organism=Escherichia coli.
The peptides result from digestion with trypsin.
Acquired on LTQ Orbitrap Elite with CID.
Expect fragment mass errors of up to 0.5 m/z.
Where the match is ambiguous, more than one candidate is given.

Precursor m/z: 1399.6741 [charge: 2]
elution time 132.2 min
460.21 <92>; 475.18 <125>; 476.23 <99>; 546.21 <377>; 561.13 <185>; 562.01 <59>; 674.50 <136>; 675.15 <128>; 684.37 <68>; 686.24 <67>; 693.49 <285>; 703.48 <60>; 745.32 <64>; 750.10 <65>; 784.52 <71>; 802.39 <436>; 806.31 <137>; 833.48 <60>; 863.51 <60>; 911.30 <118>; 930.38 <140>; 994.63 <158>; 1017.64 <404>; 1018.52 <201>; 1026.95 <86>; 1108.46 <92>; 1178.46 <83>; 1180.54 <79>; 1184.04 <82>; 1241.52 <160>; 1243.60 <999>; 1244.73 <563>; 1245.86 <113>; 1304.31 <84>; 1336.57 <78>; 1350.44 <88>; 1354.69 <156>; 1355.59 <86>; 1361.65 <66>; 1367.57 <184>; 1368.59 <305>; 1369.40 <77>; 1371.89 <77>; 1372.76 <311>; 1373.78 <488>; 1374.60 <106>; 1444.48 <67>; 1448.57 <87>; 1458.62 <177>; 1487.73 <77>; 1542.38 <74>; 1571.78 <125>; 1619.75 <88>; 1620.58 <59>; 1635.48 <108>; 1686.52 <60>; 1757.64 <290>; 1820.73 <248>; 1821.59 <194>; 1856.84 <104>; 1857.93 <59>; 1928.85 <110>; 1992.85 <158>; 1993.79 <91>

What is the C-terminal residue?
Arginine (R).

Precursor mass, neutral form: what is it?
2797.334 Da, obtained as 2 × (m/z − 1.00728).

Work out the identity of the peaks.
460.21 = y4; 475.18 = b4; 546.21 = b5; 561.13 = y5; 562.01 = y5 isotope; 674.50 = y6; 675.15 = b6-H2O; 693.49 = b6; 745.32 = y7; 784.52 = y8-H2O; 802.39 = y8; 806.31 = b7; 863.51 = b8; 911.30 = y17^2; 930.38 = y9; 1017.64 = y10; 1243.60 = y12; 1244.73 = y12 isotope; 1354.69 = y13-H2O; 1355.59 = y13-H2O isotope; 1372.76 = y13; 1487.73 = y14; 1635.48 = b15-NH3; 1820.73 = y17; 1821.59 = y17 isotope; 1992.85 = y19; 1993.79 = y19 isotope

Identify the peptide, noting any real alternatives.
[-17.0265]-QTVYAFLGDGEM[+15.9949]DEPESKGAITIATR 99%

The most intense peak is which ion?
m/z 1243.60, ion y12, the last 12 residues (PESKGAITIATR), charge 1+.

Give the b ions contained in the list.
b4, b5, b6, b7 and b8.

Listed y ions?
y4, y5, y6, y7, y8, y9, y10, y12, y13, y14, y17 and y19.